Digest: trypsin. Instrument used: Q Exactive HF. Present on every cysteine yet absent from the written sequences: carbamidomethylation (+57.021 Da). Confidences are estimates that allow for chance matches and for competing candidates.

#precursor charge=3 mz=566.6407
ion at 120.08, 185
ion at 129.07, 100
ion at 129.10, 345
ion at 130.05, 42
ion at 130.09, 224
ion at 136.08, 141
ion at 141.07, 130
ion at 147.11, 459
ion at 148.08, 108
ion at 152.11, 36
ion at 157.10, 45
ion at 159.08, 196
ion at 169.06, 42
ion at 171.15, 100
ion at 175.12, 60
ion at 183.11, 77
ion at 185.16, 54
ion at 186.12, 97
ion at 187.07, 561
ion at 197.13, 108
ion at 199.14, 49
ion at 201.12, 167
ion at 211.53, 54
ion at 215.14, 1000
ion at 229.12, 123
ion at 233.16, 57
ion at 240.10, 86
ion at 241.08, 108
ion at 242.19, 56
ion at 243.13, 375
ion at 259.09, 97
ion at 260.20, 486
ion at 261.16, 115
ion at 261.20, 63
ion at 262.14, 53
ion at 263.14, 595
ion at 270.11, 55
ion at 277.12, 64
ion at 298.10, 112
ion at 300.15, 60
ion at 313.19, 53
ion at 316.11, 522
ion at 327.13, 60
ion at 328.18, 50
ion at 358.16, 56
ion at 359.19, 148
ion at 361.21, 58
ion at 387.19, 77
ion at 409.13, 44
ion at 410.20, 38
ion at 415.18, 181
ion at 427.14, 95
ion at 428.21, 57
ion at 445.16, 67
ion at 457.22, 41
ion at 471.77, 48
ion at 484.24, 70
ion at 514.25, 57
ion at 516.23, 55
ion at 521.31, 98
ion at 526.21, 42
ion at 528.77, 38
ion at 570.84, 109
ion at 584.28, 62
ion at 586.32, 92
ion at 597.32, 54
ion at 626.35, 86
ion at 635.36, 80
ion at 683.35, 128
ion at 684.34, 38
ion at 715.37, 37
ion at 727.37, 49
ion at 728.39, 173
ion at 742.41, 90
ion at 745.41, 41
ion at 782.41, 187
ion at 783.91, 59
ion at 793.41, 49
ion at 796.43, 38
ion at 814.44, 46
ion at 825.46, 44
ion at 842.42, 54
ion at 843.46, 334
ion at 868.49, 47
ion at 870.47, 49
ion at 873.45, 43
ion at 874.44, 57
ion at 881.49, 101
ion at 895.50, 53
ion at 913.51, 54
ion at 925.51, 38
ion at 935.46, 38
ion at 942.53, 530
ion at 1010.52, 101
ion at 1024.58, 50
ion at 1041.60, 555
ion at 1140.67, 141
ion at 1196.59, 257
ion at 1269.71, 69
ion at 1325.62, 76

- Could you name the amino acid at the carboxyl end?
  Lysine, i.e. K.

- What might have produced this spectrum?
  * LEGEEVVVTRPNDLK, probability 99%

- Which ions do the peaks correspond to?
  {"129.10": "y1-H2O", "130.09": "y1-NH3", "147.11": "y1", "159.08": "internal EG-CO", "169.06": "internal EG-H2O", "171.15": "internal VV-CO", "183.11": "internal VT-H2O", "187.07": "internal EG", "199.14": "internal VV", "201.12": "internal VT", "215.14": "a2", "229.12": "internal EV", "241.08": "internal EE-H2O", "242.19": "y2-H2O", "243.13": "b2", "259.09": "internal EE", "260.20": "y2", "261.20": "y2+i", "298.10": "internal EGE-H2O", "300.15": "b3", "316.11": "internal EGE", "327.13": "internal PND", "328.18": "internal EVV", "358.16": "internal EEV", "415.18": "internal GEEV", "445.16": "internal EGEE", "457.22": "internal EEVV", "471.77": "y8^2", "521.31": "y9^2", "570.84": "y10^2", "586.32": "y5", "626.35": "y11-H2O^2", "635.36": "y11^2", "728.39": "y13^2", "783.91": "y14-H2O^2", "825.46": "y7-H2O", "843.46": "y7", "925.51": "y8-NH3", "942.53": "y8", "1024.58": "y9-NH3", "1041.60": "y9", "1140.67": "y10", "1269.71": "y11"}

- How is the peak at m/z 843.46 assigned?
  The signal at m/z 843.46 is annotated y7: the last 7 residues (TRPNDLK), charge 1+.

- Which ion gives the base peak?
  Assignment for m/z 215.14: a2, i.e. the first 2 residues (LE), charge 1+, minus CO.